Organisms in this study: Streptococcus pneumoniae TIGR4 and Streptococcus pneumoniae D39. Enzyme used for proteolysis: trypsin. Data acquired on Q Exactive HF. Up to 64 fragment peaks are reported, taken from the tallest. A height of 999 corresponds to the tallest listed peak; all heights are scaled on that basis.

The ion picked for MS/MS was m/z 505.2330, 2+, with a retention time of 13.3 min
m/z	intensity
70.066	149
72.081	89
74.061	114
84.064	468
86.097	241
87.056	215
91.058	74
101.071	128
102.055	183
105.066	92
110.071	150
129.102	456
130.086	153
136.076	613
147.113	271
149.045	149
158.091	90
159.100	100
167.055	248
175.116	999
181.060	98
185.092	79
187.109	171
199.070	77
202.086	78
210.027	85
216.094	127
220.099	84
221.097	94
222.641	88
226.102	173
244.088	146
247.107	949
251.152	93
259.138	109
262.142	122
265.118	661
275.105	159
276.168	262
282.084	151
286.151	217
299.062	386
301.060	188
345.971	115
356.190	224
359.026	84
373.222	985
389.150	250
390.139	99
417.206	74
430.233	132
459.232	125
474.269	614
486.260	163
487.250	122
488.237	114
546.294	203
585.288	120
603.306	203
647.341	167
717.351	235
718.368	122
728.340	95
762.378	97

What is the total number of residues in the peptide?
Its length is 8 residues.

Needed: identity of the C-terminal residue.
R (arginine).

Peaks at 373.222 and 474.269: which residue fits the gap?
Taking the difference yields 101.047, in agreement with threonine (T), residue mass 101.048.

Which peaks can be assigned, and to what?
y1 +R (175.12), y2 +T (276.17), y3 +P (373.22), y4 +T (474.27), y5 +E (603.31), y6 +N (717.35), y1-NH3 (158.09), y2-NH3 (259.14), y3-NH3 (356.19), y5-H2O (585.29), b2-H2O (275.11), b3-H2O (389.15), a1 (102.06), a2 (265.12), imm. P (70.07), imm. T (74.06), imm. N (87.06), imm. Y (136.08)

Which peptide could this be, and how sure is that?
EYNETPTR
How sure: very high
Alternatives: nothing close

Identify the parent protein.
Endolytic murein transglycosylase (mltG, A0A0H2ZLQ1, Streptococcus pneumoniae), residues 124 to 131.

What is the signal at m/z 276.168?
m/z 276.168, ion y2, the last 2 residues (TR), charge 1+.